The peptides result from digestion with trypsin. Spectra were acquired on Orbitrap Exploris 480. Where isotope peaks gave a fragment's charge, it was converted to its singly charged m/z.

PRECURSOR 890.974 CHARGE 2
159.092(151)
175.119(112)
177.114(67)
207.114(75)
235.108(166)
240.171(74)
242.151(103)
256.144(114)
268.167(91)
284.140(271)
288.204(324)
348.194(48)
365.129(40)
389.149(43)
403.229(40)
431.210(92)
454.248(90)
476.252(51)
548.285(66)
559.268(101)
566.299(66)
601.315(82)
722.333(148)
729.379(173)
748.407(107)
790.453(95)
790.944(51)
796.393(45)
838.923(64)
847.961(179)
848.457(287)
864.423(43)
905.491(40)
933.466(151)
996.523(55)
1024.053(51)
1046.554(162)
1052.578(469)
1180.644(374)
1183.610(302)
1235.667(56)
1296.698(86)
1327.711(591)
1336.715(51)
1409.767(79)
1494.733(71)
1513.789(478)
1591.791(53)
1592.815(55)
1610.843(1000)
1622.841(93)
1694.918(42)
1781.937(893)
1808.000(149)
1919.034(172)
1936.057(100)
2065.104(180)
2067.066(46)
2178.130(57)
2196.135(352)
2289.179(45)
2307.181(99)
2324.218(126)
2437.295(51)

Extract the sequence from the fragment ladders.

The precursor has m/z 890.974 and charge 2+, which gives a neutral mass of 1779.933 Da.

y-ion series, C-terminus onward, starting at 19.018 (water plus a proton):
y1 175.119: +156.101 = R
y2 288.204: +113.085 = L/I
y3 403.229: +115.025 = D
y4 566.299: +163.070 = Y
y 1052.578: +486.279 = residues not identified by this step
y 1180.644: +128.066 = Q
y 1327.711: +147.067 = F
y 1513.789: +186.078 = W
y 1610.843: +97.054 = P
Interval from the last y ion to the full peptide (MH+): 170.10 = L/I with the terminal +57.02

b ions, from the N-terminus, starting at a proton (1.007):
b 268.167: +267.160 = residues not identified by this step
b 454.248: +186.081 = W
b 601.315: +147.067 = F
b 729.379: +128.064 = Q

That gives [+57.0215]-LPWFQ<gap 486.279>YDLR; these steps do not settle the rest. L is written for L/I.

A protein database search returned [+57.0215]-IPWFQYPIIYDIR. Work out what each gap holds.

Gap 486.279 -> YPII (486.284)
The whole peptide comes to 1779.935 Da, against 1779.933 measured.

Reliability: 0.85
Assignments: 175.119 is y1+, 288.204 is y2+, 403.229 is y3+, 566.299 is y4+, 1052.578 is y8+, 1180.644 is y9+, 1327.711 is y10+, 1513.789 is y11+, 1610.843 is y12+, 268.167 is b2+, 454.248 is b3+, 601.315 is b4+, 729.379 is b5+, 548.285 is y4-H2O+, 240.171 is a2+, 256.144 is int(PW-CO), 284.140 is int(PW), 431.210 is int(PWF), 559.268 is int(PWFQ), 722.333 is int(PWFQY), 159.092 is imm. W